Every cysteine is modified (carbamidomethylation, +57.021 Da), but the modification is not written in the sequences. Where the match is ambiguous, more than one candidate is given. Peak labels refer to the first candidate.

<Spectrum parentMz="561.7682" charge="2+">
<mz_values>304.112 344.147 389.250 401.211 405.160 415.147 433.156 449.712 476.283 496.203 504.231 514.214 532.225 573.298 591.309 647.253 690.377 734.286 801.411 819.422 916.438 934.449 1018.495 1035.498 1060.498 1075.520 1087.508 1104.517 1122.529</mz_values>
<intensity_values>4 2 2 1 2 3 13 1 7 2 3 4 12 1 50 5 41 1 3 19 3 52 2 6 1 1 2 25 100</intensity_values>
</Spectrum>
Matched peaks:
y(2)+ +K(hib)R	389.250
y(3)+ +S	476.283
y(4)+ +D	591.309
y(5)+ +V	690.377
y(6)+ +E	819.422
y(7)+ +D	934.449
y(8)+ +T	1035.498
b(3)+ +STD	304.112
b(4)+ +E	433.156
b(5)+ +V	532.225
b(6)+ +D	647.253
b(7)+ +S	734.286
y(4)-H2O+	573.298
y(6)-H2O+	801.411
y(6)-H2O++	401.211
y(7)-H2O+	916.438
b(4)-H2O+	415.147
b(5)-H2O+	514.214
a(4)+	405.160
a(5)+	504.231
prec+	1122.529
int DEV	344.147
Candidates, best first: {"STDEVDSK(hib)R": 0.90}
Mods: hydroxyisobutyrylation on K8; Calculated monoisotopic mass: 1121.5200 Da; Precursor mass error: +1.6 ppm; Explained intensity: 91%; Bond coverage: 7 of 8; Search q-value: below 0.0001; Protein: Spectrin beta chain, non-erythrocytic 1 (Sptbn1, Q62261); Organism: Mus musculus; Precursor neutral mass: 1121.522 Da; Residues whose order the peaks leave open: K8-R9

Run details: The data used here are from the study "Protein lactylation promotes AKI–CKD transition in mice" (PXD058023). Sample organism: Mus musculus. Recorded for this sample: material: kidney. Peptides were generated by digestion with trypsin. The experiment used timsTOF Pro as its mass spectrometer. Fragments with a clear isotope pattern were recalculated as singly charged ions.